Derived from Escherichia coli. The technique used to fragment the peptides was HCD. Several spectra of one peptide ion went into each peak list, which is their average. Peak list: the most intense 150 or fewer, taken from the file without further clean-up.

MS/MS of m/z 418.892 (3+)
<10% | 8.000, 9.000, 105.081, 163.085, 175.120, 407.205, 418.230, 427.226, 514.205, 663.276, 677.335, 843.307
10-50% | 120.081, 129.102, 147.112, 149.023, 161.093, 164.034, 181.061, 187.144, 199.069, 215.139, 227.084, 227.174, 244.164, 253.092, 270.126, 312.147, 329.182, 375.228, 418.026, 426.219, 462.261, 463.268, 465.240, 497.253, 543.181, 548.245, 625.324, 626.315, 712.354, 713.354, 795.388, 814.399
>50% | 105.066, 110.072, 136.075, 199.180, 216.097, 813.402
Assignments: 375.23: y3, 462.26: y4, 625.32: y5, 712.35: y6, 813.40: y7, 407.21: y7^2+, 216.10: b2, 329.18: b3, 795.39: y7-H2O, 199.07: b2-NH3, 187.14: IT-CO internal, 199.18: LI-CO internal, 215.14: IT internal, 227.17: LI internal, 465.24: ITSY internal, 110.07: imm(H), 136.08: imm(Y), 463.27: y4 isotope, 713.35: y6 isotope, 814.40: y7 isotope
Rank 1: SQLITSYSHSK[Label:2H(4)]
Reliability: firm, 99%
Modifications: a SILAC label on K11; Formula: C54H83[2H]4N15O19; Calculated mass: 1253.6554 Da; Explained intensity: 57%; Bonds covered: 7 of 10; From protein: Vitamin B12 transporter BtuB (btuB, P06129); Taxon: Escherichia coli; Order not fixed by the main ion series: S1-Q2, H9-K11